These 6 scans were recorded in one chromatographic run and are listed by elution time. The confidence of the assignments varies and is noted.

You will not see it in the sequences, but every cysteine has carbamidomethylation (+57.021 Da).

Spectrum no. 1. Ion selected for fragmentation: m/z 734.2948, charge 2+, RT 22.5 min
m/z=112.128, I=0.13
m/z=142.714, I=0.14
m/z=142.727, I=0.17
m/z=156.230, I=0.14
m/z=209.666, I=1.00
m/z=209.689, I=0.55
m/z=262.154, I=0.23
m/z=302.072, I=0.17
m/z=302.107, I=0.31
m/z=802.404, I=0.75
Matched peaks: y2 +SR 262.154, y7 802.404
Assignment: ECNM(ox)DPNETVSR
Assignment confidence: low, 60%

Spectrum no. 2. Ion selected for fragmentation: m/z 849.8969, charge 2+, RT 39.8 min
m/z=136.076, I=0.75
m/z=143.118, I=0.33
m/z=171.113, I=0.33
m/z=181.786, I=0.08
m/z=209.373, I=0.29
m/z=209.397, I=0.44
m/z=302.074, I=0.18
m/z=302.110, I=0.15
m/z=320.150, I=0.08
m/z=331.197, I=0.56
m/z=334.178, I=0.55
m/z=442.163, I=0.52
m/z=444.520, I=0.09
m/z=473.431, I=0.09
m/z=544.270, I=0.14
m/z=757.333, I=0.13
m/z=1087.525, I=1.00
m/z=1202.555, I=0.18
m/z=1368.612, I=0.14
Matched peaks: y3 +PSK 331.197, y10 1087.525, y10^2+ 544.270, y11 +D 1202.555, b2 +AV 171.113, b3 +Y 334.178, b12 1368.612, a2 143.118, internal-YYD 442.163, immonium Y 136.076
Assignment: AVYYDPETGKEDPSK
Assignment confidence: high, 90%
Modified residues: none

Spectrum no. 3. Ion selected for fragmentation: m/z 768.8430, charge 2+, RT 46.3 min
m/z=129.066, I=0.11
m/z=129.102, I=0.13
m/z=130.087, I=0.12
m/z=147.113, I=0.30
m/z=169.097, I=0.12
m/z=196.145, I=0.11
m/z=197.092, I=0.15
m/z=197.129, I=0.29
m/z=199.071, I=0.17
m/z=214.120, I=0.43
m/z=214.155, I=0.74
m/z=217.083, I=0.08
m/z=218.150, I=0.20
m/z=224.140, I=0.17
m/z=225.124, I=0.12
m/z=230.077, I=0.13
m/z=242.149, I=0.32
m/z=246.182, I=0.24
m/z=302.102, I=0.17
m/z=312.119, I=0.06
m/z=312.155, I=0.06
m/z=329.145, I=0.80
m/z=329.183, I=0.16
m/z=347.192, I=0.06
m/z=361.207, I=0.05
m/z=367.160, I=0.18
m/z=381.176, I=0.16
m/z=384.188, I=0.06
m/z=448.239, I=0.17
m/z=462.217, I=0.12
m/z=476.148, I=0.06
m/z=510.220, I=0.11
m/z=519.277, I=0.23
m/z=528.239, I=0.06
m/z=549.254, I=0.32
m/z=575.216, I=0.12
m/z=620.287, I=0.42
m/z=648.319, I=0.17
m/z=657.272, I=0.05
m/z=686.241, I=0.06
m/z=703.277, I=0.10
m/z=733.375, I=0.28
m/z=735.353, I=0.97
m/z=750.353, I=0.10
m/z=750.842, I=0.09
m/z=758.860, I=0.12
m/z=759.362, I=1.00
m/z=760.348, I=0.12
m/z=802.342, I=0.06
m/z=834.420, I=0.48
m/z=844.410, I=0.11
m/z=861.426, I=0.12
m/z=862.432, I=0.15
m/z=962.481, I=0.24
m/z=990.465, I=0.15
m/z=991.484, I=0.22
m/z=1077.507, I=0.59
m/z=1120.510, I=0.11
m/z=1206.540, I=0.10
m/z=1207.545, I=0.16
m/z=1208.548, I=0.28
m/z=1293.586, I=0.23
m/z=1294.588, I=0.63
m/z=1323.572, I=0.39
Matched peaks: y1 +K 147.113, y2 +V 246.182, y3 +D 361.207, y4 +S 448.239, y5 +A 519.277, y6 +E 648.319, y7 +S 735.353, y8 +V 834.420, y9 +Q 962.481, y10 +D 1077.507, y11 +M 1208.548, y12 +D 1323.572, b2 +VN 214.120, b3 +D 329.145, b5 +MD 575.216, b6 +Q 703.277, b7 +V 802.342, y1-H2O 129.102, y1-NH3 130.087, b2-NH3 197.092, b3-NH3 312.119, b6-NH3 686.241, internal-SE-H2O 199.071, internal-SE 217.083, internal-ND 230.077, internal-NDMD 476.148
Assignment: VNDMDQVSEASDVK
Assignment confidence: very high, 99%
Modified residues: none
Likely co-fragmented peptide: QLSSEEQLASDEAK (2+), giving y2 218.150, b2 242.149, b3 329.183, y3 347.192, y4 462.217, y5 549.254, y6 620.287, y7 733.375, y12 1293.586

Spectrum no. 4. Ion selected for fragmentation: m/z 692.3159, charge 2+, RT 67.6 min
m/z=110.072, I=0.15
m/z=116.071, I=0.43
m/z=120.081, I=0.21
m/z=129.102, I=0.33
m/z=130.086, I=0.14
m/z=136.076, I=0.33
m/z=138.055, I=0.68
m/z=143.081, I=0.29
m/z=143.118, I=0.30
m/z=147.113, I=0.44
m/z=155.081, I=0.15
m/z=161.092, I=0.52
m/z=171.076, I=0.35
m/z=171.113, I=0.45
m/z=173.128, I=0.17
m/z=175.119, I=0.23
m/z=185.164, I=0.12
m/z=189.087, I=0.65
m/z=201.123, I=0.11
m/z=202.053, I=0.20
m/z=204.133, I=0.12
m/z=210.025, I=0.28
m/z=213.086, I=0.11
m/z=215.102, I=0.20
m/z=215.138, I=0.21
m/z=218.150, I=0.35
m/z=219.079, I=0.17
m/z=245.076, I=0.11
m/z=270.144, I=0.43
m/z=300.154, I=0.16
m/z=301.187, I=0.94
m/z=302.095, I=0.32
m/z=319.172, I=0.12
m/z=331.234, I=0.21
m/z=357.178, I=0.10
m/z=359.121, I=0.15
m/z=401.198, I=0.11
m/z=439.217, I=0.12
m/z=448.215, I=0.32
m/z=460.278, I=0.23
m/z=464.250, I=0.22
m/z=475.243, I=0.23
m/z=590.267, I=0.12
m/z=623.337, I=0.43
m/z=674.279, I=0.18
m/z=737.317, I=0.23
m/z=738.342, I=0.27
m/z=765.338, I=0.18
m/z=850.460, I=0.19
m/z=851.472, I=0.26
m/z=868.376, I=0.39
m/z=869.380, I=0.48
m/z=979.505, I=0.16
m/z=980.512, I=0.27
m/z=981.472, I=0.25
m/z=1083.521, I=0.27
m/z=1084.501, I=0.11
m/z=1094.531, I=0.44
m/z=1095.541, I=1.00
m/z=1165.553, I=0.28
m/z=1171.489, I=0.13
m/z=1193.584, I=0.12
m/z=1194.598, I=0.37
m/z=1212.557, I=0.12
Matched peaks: y1 +K 147.113, y2 +G 204.133, y3 +P 301.187, y4 +Y 464.250, y10 1165.553, b2 +AM(ox) 219.079, y1-H2O 129.102, y1-NH3 130.086, b2-CH4SO 155.081, immonium Y 136.076
Assignment: AM(ox)GTEIDWYPGK
Assignment confidence: high, 90%
Modified residues: oxidation on M2
Likely co-fragmented peptide: VAETLMFDYHR (2+), giving b2 171.113, y1 175.119, b3 300.154, y3 475.243, y4 590.267, y6 868.376

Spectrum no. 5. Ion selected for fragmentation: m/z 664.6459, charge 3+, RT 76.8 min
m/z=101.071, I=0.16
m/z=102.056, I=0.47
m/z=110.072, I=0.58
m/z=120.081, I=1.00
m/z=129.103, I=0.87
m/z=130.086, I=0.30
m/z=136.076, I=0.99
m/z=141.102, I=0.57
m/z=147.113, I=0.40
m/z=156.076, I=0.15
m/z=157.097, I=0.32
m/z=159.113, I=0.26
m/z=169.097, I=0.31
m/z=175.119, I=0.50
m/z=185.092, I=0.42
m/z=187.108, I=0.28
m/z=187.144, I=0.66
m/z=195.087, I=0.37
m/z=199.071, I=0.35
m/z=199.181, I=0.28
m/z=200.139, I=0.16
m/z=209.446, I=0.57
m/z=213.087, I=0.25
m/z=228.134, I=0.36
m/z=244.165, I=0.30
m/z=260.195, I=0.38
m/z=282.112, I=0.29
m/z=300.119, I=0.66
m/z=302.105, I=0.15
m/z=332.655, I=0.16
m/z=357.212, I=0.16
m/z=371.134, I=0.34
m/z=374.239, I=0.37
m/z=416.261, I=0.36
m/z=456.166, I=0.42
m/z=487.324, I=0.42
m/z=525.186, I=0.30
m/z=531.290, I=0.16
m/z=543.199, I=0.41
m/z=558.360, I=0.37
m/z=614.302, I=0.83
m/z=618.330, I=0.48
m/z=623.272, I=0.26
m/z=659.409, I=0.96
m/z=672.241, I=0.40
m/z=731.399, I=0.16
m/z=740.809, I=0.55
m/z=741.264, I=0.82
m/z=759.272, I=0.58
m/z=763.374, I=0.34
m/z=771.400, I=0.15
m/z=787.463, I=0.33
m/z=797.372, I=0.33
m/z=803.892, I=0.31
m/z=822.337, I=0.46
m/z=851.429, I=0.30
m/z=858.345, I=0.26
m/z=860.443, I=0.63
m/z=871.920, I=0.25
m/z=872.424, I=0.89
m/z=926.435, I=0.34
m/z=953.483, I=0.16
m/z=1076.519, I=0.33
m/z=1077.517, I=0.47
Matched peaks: y1 +R 175.119, y5^2+ 332.655, y6 +V 763.374, y7 +Y 926.435, y12^2+ 797.372, b2 +SP 185.092, b3 +D 300.119, b3-H2O 282.112, a2 157.097, immonium F 120.081, immonium Y 136.076
Assignment: SPDVFDNKYYVDLM(ox)NR
Assignment confidence: high, 90%
Modified residues: oxidation on M14

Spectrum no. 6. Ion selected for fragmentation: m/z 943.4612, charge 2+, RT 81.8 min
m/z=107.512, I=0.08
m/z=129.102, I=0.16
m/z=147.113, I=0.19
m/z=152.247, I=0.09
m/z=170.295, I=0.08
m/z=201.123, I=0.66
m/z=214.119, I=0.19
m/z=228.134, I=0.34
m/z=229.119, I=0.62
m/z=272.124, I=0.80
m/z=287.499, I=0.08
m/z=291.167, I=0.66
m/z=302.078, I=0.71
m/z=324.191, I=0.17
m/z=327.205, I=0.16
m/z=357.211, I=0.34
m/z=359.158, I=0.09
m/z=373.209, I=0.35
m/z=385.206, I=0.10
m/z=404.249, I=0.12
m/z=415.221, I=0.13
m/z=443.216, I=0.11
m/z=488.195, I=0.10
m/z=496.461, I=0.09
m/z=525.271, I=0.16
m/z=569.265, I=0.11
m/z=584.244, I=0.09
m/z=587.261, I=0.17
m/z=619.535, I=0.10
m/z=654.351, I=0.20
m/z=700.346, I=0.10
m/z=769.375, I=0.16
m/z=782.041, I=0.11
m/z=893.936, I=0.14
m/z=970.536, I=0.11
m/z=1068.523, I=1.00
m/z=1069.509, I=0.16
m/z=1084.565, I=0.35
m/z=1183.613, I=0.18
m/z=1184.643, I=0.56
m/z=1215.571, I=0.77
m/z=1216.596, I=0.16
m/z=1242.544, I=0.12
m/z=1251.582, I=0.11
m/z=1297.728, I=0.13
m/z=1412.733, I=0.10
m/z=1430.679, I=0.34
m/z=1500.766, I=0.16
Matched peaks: y1 +K 147.113, y3 +GS 291.167, y4 +I 404.249, y6 +SY 654.351, y7 +D 769.375, y10 +GLE 1068.523, y13 +SQF 1430.679, b2 +EV 229.119, y1-H2O 129.102, b3-H2O 324.191, b5-H2O 525.271, a2 201.123, internal-LN 228.134, internal-VLN 327.205
Assignment: EVLNSQFGLEDSYIGSK
Assignment confidence: very high, 99%
Modified residues: none

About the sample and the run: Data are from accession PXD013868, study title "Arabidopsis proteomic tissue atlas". The sample was prepared from Arabidopsis thaliana. Sample details: strain: Columbia-0; genotype: wild type. Digest: trypsin. Spectra were acquired by HCD fragmentation; the instrument was Q Exactive HF.